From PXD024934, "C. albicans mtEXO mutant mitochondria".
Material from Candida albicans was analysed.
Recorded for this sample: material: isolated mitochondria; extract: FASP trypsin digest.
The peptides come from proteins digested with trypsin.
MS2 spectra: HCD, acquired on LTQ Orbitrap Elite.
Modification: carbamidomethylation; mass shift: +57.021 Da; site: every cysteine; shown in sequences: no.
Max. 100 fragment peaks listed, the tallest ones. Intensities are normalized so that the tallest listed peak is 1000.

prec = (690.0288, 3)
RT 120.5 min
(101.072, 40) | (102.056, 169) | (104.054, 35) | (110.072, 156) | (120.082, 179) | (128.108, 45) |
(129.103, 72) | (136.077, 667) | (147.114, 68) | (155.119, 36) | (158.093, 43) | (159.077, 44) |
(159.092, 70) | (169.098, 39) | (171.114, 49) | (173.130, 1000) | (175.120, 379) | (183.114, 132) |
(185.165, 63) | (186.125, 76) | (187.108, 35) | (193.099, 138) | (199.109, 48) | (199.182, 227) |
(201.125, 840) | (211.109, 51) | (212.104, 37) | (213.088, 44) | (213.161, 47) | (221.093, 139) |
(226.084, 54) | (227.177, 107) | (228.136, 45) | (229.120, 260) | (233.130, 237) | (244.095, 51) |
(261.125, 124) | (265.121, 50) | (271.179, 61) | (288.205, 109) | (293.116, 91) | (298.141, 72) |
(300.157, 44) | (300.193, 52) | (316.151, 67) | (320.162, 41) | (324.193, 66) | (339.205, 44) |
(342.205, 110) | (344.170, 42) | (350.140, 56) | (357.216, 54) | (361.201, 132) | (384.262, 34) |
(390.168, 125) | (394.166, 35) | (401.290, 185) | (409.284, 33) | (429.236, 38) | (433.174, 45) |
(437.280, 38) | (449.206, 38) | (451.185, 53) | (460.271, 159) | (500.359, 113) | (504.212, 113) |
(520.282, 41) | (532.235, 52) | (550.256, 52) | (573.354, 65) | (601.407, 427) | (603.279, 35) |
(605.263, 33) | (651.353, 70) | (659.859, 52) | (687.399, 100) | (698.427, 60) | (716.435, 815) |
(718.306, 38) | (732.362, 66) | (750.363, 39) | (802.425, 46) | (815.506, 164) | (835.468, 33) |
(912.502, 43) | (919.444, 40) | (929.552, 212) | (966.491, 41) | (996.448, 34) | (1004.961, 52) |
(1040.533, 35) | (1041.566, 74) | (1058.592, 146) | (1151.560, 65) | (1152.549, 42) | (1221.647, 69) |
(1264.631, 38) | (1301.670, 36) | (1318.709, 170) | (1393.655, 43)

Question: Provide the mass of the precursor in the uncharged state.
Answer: Multiplying (m/z − 1.00728) by 3 gives a neutral mass of 2067.065 Da.

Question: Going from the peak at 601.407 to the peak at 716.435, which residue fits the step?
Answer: A gap of 115.028 fits aspartate (D), residue mass 115.027.

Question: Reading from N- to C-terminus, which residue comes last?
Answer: Residue: arginine (R).

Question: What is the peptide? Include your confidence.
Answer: SIVGYETPYENVDTVLIR - near certain, 99%

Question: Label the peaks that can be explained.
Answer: [(102.056, "imm. E"), (136.077, "imm. Y"), (158.093, "y1-NH3+"), (171.114, "int(TP-CO)"), (173.130, "a2+"), (175.120, "y1+"), (183.114, "b2-H2O+"), (185.165, "int(IV-CO)"), (193.099, "int(GY-CO)"), (199.109, "int(TP)"), (199.182, "int(LI-CO)"), (201.125, "b2+"), (213.161, "int(IV)"), (221.093, "int(GY)"), (226.084, "int(EN-H2O)"), (227.177, "int(LI)"), (233.130, "int(PY-CO)"), (244.095, "int(EN)"), (261.125, "int(PY)"), (265.121, "int(YE-CO)"), (271.179, "y2-NH3+"), (288.205, "y2+"), (293.116, "int(YE)"), (298.141, "int(VDT-H2O)"), (300.193, "b3+"), (316.151, "int(VDT)"), (320.162, "int(VGY)"), (339.205, "b4-H2O+"), (350.140, "int(GYE)"), (357.216, "b4+"), (384.262, "y3-NH3+"), (390.168, "int(PYE)"), (394.166, "int(YET)"), (401.290, "y3+"), (429.236, "int(DTVL)"), (449.206, "int(VGYE)"), (451.185, "int(GYET)"), (500.359, "y4+"), (504.212, "int(PYEN)"), (520.282, "b5+"), (601.407, "y5+"), (603.279, "int(PYENV)"), (659.859, "y11++"), (698.427, "y6-H2O+"), (716.435, "y6+"), (718.306, "int(PYENVD)"), (732.362, "b7-H2O+"), (815.506, "y7+"), (929.552, "y8+"), (1041.566, "y9-NH3+"), (1058.592, "y9+"), (1221.647, "y10+"), (1318.709, "y11+")]